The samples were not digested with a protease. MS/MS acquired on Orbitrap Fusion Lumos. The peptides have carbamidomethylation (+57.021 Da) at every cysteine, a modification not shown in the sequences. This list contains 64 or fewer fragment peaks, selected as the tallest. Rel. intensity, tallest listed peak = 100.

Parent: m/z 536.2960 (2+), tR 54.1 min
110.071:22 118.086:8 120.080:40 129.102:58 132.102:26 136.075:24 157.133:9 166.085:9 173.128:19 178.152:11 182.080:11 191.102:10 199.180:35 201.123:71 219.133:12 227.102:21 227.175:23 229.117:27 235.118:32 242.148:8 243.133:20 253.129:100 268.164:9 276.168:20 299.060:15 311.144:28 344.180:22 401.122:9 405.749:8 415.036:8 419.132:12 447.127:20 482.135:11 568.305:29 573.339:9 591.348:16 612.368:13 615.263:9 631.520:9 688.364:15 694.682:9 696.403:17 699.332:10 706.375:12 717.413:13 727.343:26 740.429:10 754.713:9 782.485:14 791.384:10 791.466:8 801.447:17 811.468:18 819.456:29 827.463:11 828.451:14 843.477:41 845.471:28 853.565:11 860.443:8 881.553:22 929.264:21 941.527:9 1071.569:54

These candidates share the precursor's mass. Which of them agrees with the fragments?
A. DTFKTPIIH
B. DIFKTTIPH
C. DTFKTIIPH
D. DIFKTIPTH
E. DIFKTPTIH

Best fit: B

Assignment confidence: 0.99
Peak labels: 253.129 is y2, 201.123 is a2, 843.477 is y7, 120.080 is imm F, 235.118 is y2-H2O, 568.305 is y5, 819.456 is b7, 229.117 is b2, 110.071 is imm H, 696.403 is y6, 801.447 is b7-H2O, 688.364 is b6-H2O, 706.375 is b6, 791.466 is a7